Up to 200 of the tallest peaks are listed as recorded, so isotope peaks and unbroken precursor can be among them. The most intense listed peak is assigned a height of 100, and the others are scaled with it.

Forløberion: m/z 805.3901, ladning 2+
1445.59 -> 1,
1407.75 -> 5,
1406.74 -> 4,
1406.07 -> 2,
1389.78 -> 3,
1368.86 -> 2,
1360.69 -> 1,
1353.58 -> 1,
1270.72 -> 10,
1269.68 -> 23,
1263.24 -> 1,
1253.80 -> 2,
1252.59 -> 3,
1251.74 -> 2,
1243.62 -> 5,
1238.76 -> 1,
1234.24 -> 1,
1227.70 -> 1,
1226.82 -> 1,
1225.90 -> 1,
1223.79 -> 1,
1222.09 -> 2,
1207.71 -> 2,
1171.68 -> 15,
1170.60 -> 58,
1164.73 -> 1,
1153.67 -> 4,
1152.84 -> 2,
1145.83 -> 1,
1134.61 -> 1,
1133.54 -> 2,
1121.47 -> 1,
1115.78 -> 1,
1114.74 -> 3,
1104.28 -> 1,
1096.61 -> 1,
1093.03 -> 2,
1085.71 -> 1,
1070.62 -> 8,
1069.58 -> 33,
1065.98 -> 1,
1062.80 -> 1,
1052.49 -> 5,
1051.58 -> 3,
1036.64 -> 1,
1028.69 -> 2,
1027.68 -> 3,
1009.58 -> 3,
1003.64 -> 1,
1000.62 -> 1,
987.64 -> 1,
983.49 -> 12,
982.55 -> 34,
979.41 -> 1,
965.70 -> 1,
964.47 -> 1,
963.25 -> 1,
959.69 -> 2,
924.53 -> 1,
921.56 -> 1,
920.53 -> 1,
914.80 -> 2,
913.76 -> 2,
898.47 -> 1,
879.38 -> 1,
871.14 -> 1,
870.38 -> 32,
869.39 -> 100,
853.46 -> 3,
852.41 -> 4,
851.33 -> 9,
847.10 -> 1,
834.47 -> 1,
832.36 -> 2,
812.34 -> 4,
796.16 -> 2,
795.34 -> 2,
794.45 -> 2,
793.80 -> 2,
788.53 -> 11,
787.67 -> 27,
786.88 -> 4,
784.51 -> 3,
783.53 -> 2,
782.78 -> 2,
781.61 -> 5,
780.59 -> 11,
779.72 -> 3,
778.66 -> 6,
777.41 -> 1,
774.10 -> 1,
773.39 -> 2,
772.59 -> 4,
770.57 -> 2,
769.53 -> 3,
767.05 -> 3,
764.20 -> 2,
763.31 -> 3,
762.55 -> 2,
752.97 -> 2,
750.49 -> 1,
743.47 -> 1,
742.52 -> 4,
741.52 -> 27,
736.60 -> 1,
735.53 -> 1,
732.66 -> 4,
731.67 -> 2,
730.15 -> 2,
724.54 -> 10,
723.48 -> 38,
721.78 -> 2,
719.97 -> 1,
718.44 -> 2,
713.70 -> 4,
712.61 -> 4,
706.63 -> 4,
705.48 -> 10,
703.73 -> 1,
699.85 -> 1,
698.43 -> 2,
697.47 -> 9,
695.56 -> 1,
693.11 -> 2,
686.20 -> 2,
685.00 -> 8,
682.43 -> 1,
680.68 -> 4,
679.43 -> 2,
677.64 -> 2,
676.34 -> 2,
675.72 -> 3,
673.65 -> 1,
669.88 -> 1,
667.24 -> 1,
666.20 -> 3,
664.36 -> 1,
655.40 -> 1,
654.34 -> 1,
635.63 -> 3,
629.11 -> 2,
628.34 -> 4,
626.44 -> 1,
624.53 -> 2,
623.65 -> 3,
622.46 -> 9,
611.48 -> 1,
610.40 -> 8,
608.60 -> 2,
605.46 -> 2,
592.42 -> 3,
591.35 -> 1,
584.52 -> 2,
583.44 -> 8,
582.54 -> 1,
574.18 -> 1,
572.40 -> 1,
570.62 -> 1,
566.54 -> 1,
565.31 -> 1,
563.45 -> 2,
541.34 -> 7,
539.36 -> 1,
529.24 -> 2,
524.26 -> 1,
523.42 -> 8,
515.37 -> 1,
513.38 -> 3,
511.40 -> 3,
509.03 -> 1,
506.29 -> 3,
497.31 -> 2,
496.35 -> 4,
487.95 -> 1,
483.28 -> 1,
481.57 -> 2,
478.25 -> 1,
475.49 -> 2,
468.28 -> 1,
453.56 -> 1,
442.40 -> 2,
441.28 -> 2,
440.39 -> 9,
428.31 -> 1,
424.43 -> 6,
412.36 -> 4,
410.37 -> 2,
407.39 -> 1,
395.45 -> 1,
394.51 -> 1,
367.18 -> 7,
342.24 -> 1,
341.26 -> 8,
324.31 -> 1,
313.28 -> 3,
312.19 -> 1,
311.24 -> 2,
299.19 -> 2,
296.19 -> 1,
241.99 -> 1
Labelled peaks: 367.18: y3+ +M(+31.99)GK, 496.35: y4+ +E, 583.44: y5+ +S, 697.47: y6+ +N, 812.34: y7+ +D, 869.39: y8+ +G, 982.55: y9+ +I, 1069.58: y10+ +S, 1170.60: y11+ +T, 1269.68: y12+ +V, 685.00: y13++ +V, 341.26: b4+, 440.39: b5+ +V, 541.34: b6+ +T, 628.34: b7+ +S, 741.52: b8+ +I, 1027.68: b11+ +GDN, 1114.74: b12+ +S, 1243.62: b13+ +E, 1406.74: b14+ +M(+31.99), 679.43: y6-H2O+, 851.33: y8-H2O+, 1051.58: y10-H2O+, 1052.49: y10-NH3+, 1251.74: y12-H2O+, 1252.59: y12-NH3+, 523.42: b6-H2O+, 610.40: b7-H2O+, 723.48: b8-H2O+, 780.59: b9-H2O+, 1009.58: b11-H2O+, 1389.78: b14-NH3+, 313.28: a4+, 412.36: a5+, 513.38: a6+, 441.28: b5+ isotope, 524.26: b6-H2O+ isotope, 584.52: y5+ isotope, 611.48: b7-H2O+ isotope, 698.43: y6+ isotope, 724.54: b8-H2O+ isotope, 742.52: b8+ isotope, 781.61: b9-H2O+ isotope, 870.38: y8+ isotope, 983.49: y9+ isotope, 1028.69: b11+ isotope, 1070.62: y10+ isotope, 1115.78: b12+ isotope, 1171.68: y11+ isotope, 1270.72: y12+ isotope
Candidates, best first:
#1 GALVVTSIGDNSEM(+31.99)GK - high, 90%
PTMs: dioxidation on M14
Formula: C65H112N18O27S
Monoisotopic mass: 1608.7665 Da
Intensity explained: 64%
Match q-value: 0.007
Neutral mass: 1608.766 Da

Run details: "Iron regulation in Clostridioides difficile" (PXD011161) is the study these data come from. Organism(s): Clostridioides difficile 050-P50-2011. Digestion of the proteins employed trypsin. The instrument in this experiment was LTQ Orbitrap Elite; ions were fragmented by CID. Fragment tolerance: 0.5 m/z.